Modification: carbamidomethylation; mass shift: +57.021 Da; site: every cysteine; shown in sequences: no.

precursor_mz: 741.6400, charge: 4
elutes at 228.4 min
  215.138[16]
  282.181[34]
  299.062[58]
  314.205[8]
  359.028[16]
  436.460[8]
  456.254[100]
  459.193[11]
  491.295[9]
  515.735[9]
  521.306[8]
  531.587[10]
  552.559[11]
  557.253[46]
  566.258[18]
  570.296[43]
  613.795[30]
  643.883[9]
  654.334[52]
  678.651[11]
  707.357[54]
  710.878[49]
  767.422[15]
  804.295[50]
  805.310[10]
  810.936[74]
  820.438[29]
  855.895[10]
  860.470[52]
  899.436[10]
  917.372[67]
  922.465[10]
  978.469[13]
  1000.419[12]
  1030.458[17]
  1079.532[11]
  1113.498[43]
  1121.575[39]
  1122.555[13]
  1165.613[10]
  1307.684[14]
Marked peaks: 215.138 (int. LT); 314.205 (int. TIV); 456.254 (y4); 459.193 (b7 2+); 515.735 (b8 2+); 557.253 (b9-H2O 2+); 566.258 (b9 2+); 570.296 (y5); 613.795 (b10-H2O 2+); 654.334 (y12 2+); 707.357 (y6); 710.878 (y13 2+); 767.422 (y14 2+); 804.295 (b6); 810.936 (y15 2+); 820.438 (y7); 860.470 (y16 2+); 917.372 (b7); 1030.458 (b8); 1113.498 (b9-H2O); 1121.575 (y10)
Proposed peptide: FHCTEEILTIVSLLSVDSVLHNPPSR
Est. probability: 99%
Mods: only the fixed ones | Molecular formula: C131H211N35O41S | Precursor error: +2.9 ppm | Cleavages seen: 14 of 25 | Protein match: ATP-dependent RNA helicase DHX33 (DHX33, Q9H6R0) | Location: 516-541 | Order not shown by the fragments: F1-E6, S15-V16, D17-V19, P23-R26

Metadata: Sample from Homo sapiens. The sample: material: cultured cells; medium: RPMI 1640 with 10% fetal calf serum. The sample was digested using trypsin. Fragmented by HCD.